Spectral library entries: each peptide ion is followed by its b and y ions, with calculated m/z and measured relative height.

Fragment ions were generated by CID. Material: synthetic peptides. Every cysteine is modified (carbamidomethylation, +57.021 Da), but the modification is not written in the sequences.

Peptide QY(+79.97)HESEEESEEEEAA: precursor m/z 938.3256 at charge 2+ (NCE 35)
419.177  300 (y4)
492.161  200 (b7^2)
509.154  100 (b3)
548.220  1000 (y5)
600.198  100 (b9^2)
638.197  300 (b4)
677.262  200 (y6)
725.229  400 (b5)
729.241  1000 (b11^2)
752.782  200 (y13^2)
764.294  1000 (y7)
793.762  1500 (b12^2)
854.272  600 (b6)
858.283  10000 (b13^2)
874.296  1000 (y14^2)
893.802  8501 (b14^2)
983.314  1500 (b7)
1022.380  300 (y9)
1112.357  1400 (b8)
1238.454  200 (y11)
1328.431  1200 (b10)
1457.474  700 (b11)
1586.517  200 (b12)

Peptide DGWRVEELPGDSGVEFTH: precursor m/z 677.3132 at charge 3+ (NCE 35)
404.193  200 (y3)
436.698  200 (b7^2)
493.241  1300 (b8^2)
515.236  400 (b4)
523.233  10000 (y10^2)
533.235  700 (y4)
541.767  700 (b9^2)
570.278  600 (b10^2)
579.775  700 (y11^2)
614.305  400 (b5)
627.791  800 (b11^2)
632.304  800 (y5)
644.296  400 (y12^2)
689.325  800 (y6)
699.818  600 (b13^2)
743.347  300 (b6)
749.352  1100 (b14^2)
758.352  300 (y14^2)
776.357  700 (y7)
813.873  400 (b15^2)
836.402  200 (y15^2)
872.390  1100 (b7)
887.408  200 (b16^2)
891.384  300 (y8)
929.442  200 (y16^2)
937.931  200 (b17^2)
948.406  500 (y9)
985.474  4500 (b8)
1045.458  1899 (y10)

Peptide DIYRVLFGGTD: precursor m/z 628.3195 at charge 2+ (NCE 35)
229.118  200 (b2)
235.092  300 (y2)
292.114  300 (y3)
349.135  1500 (y4)
496.204  7100 (y5)
511.277  200 (b9^2)
514.264  700 (y9^2)
548.283  1500 (b4)
561.801  3899 (b10^2)
609.288  800 (y6)
647.351  1100 (b5)
708.356  700 (y7)
760.435  10000 (b6)
864.457  400 (y8)
907.504  8198 (b7)
964.525  1200 (b8)
1021.547  800 (b9)
1027.521  900 (y9)

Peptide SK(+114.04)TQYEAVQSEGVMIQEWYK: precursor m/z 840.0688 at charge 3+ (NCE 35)
280.145  100 (b4^2)
310.176  1899 (y2)
313.153  100 (y4^2)
330.177  500 (b2)
361.677  100 (b5^2)
377.182  400 (y5^2)
426.198  500 (b6^2)
431.225  600 (b3)
433.724  200 (y6^2)
461.717  600 (b7^2)
496.255  2700 (y3)
499.244  800 (y7^2)
511.251  800 (b8^2)
548.778  200 (y8^2)
559.283  1100 (b4)
575.280  900 (b9^2)
577.289  800 (y9^2)
618.796  1300 (b10^2)
625.298  7202 (y4)
641.810  900 (y10^2)
683.318  2200 (b11^2)
685.326  2000 (y11^2)
711.828  3101 (b12^2)
722.347  1500 (b5)
749.356  3101 (y12^2)
753.357  9502 (y5)
761.363  8901 (b13^2)
798.890  1899 (y13^2)
826.883  3401 (b14^2)
851.389  1500 (b6)
866.441  7900 (y6)
883.425  6699 (b15^2)
898.930  1100 (y15^2)
922.427  2600 (b7)
947.454  4399 (b16^2)
980.461  1100 (y16^2)
997.481  10000 (y7)
1011.975  4299 (b17^2)
1021.495  4299 (b8)
1044.491  800 (y17^2)
1095.015  1100 (y18^2)
1096.550  3000 (y8)
1105.015  4099 (b18^2)
1149.553  2000 (b9)
1153.571  4700 (y9)
1186.547  8599 (b19^2)
1216.083  300 (y19^2)
1236.585  600 (b10)
1282.614  800 (y10)
1365.628  400 (b11)
1369.646  1000 (y11)
1422.650  100 (b12)
1497.704  200 (y12)
1521.718  200 (b13)

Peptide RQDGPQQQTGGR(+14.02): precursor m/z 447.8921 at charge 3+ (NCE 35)
189.135  600 (y1)
202.616  300 (y4^2)
246.156  300 (y2)
266.646  400 (y5^2)
277.638  300 (b5^2)
285.167  500 (b2)
303.178  5498 (y3)
330.675  2000 (y6^2)
341.667  6699 (b6^2)
394.704  200 (y7^2)
400.194  2000 (b3)
404.225  7598 (y4)
405.696  10000 (b7^2)
457.215  1400 (b4)
469.726  3799 (b8^2)
471.741  600 (y9^2)
520.249  5898 (b9^2)
529.255  600 (y10^2)
532.284  4500 (y5)
548.760  400 (b10^2)
554.268  300 (b5)
577.271  200 (b11^2)
593.284  200 (y11^2)
660.342  3101 (y6)
682.327  2800 (b6)
810.385  700 (b7)
938.444  100 (b8)

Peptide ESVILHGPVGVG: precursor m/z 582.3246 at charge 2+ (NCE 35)
175.108  200 (y2)
232.129  800 (y3)
316.150  300 (b3)
417.229  400 (b8^2)
424.753  100 (y9^2)
428.250  100 (y5)
429.234  300 (b4)
466.764  400 (b9^2)
474.287  300 (y10^2)
485.272  600 (y6)
495.274  1400 (b10^2)
517.803  300 (y11^2)
542.318  300 (b5)
544.809  10000 (b11^2)
622.331  1000 (y7)
679.377  600 (b6)
735.415  1500 (y8)
736.399  800 (b7)
848.499  1200 (y9)
932.520  3301 (b9)
947.567  400 (y10)
989.541  1300 (b10)

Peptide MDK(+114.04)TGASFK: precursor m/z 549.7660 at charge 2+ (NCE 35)
247.075  900 (b2)
294.181  1300 (y2)
295.634  200 (b4^2)
381.213  3201 (y3)
403.179  100 (b7^2)
426.732  10000 (y7^2)
452.250  1000 (y4)
484.246  4900 (y8^2)
489.213  4500 (b3)
509.272  5801 (y5)
590.260  2000 (b4)
610.320  7798 (y6)
647.282  400 (b5)
718.319  1600 (b6)
805.351  800 (b7)
852.457  3000 (y7)
952.419  1100 (b8)
967.484  2100 (y8)

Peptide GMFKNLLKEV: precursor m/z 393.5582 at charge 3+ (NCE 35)
189.069  900 (b2)
244.658  200 (y4^2)
301.200  200 (y5^2)
336.138  600 (b3)
346.183  600 (b6^2)
358.221  100 (y6^2)
375.224  1801 (y3)
402.725  200 (b7^2)
422.269  300 (y7^2)
488.308  1400 (y4)
495.803  10000 (y8^2)
531.294  700 (b9^2)
561.323  200 (y9^2)
578.276  100 (b5)
601.392  100 (y5)
691.360  300 (b6)

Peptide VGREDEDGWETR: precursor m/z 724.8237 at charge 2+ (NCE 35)
276.167  3601 (y2)
313.198  400 (b3)
343.659  300 (b6^2)
382.172  200 (y6^2)
401.172  400 (b7^2)
405.209  300 (y3)
442.241  200 (b4)
446.693  600 (y7^2)
504.207  500 (y8^2)
557.268  4900 (b5)
568.728  400 (y9^2)
587.244  200 (b10^2)
591.289  500 (y4)
637.768  1500 (b11^2)
648.310  9902 (y5)
675.289  1000 (y11^2)
686.310  1899 (b6)
763.337  1500 (y6)
801.337  10000 (b7)
858.359  600 (b8)
892.380  2400 (y7)
1007.406  200 (y8)
1044.438  700 (b9)
1136.449  400 (y9)
1173.481  4399 (b10)
1274.528  400 (b11)
1292.550  300 (y10)

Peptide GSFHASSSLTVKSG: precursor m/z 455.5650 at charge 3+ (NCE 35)
163.071  211 (y2)
215.098  211 (b4^2)
246.145  842 (y5^2)
291.166  421 (y3)
292.129  211 (b3)
294.132  632 (b6^2)
302.687  842 (y6^2)
337.648  1053 (b7^2)
346.203  316 (y7^2)
381.164  1578 (b8^2)
389.719  526 (y8^2)
390.235  2106 (y4)
429.188  4106 (b4)
433.235  1473 (y9^2)
437.706  10000 (b9^2)
468.753  211 (y10^2)
488.230  1578 (b10^2)
491.282  5894 (y5)
500.225  211 (b5)
537.283  105 (y11^2)
537.764  316 (b11^2)
587.257  421 (b6)
601.812  1053 (b12^2)
604.366  2316 (y6)
610.817  421 (y12^2)
645.328  421 (b13^2)
674.289  632 (b7)
691.398  105 (y7)
761.321  737 (b8)
874.405  316 (b9)

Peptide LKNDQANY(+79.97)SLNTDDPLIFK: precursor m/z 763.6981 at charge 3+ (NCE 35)
242.186  100 (b2)
260.678  200 (y4^2)
294.181  2800 (y2)
300.161  200 (b5^2)
356.229  200 (b3)
366.718  200 (y6^2)
392.701  100 (b7^2)
407.265  700 (y3)
424.232  200 (y7^2)
471.256  700 (b4)
474.755  500 (y8^2)
514.216  1100 (b8^2)
520.349  300 (y4)
531.777  1400 (y9^2)
557.732  2500 (b9^2)
588.319  1200 (y10^2)
599.315  1300 (b5)
614.274  5098 (b10^2)
617.402  4900 (y5)
631.835  900 (y11^2)
670.352  900 (b6)
671.295  7202 (b11^2)
721.819  3601 (b12^2)
732.429  3301 (y6)
753.350  1100 (y12^2)
779.333  1000 (b13^2)
784.395  1000 (b7)
810.371  800 (y13^2)
836.846  3601 (b14^2)
845.890  900 (y14^2)
847.456  5200 (y7)
885.373  800 (b15^2)
909.919  1100 (y15^2)
941.915  1100 (b16^2)
948.504  5000 (y8)
967.433  400 (y16^2)
998.457  5601 (b17^2)
1024.454  600 (y17^2)
1027.424  1500 (b8)
1062.547  10000 (y9)
1071.991  2300 (b18^2)
1088.502  300 (y18^2)
1114.456  2100 (b9)
1175.631  500 (y10)
1227.541  3401 (b10)
1262.663  300 (y11)
1341.583  400 (b11)

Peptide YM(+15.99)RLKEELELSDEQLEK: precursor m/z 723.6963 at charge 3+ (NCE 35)
259.153  200 (y4^2)
276.155  300 (y2)
311.106  200 (b2)
354.697  800 (b5^2)
389.239  800 (y3)
419.218  700 (b6^2)
467.207  1300 (b3)
481.245  300 (y8^2)
483.739  1899 (b7^2)
517.298  1600 (y4)
540.281  3601 (b8^2)
545.767  600 (y9^2)
580.291  1700 (b4)
602.309  500 (y10^2)
604.803  5400 (b9^2)
646.341  3501 (y5)
661.345  3401 (b10^2)
666.830  700 (y11^2)
704.861  3000 (b11^2)
708.386  1700 (b5)
731.351  200 (y12^2)
761.368  3000 (y6)
762.374  5098 (b12^2)
795.399  500 (y13^2)
826.895  2000 (b13^2)
837.429  1500 (b6)
848.400  10000 (y7)
851.941  100 (y14^2)
890.925  2400 (b14^2)
929.991  600 (y15^2)
947.467  2600 (b15^2)
961.484  7598 (y8)
966.471  600 (b7)
1003.509  500 (y16^2)
1011.988  4800 (b16^2)
1079.555  500 (b8)
1090.526  3899 (y9)
1203.610  1000 (y10)
1208.598  600 (b9)
1332.653  300 (y11)

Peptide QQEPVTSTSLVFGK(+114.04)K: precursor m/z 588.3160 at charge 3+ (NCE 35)
195.129  100 (y2^2)
223.640  300 (y3^2)
257.124  200 (b2)
297.174  100 (y4^2)
346.708  200 (y5^2)
386.167  100 (b3)
389.251  600 (y2)
403.250  200 (y6^2)
446.272  3201 (y3)
497.290  600 (y8^2)
540.806  900 (y9^2)
582.288  1500 (b5)
593.341  3101 (y4)
640.864  900 (y11^2)
683.336  300 (b6)
689.390  10000 (y12^2)
692.409  3401 (y5)
753.912  5898 (y13^2)
770.368  100 (b7)
805.493  800 (y6)
808.918  400 (b14^2)
817.941  300 (y14^2)
892.525  500 (y7)
958.448  100 (b9)
1071.532  100 (b10)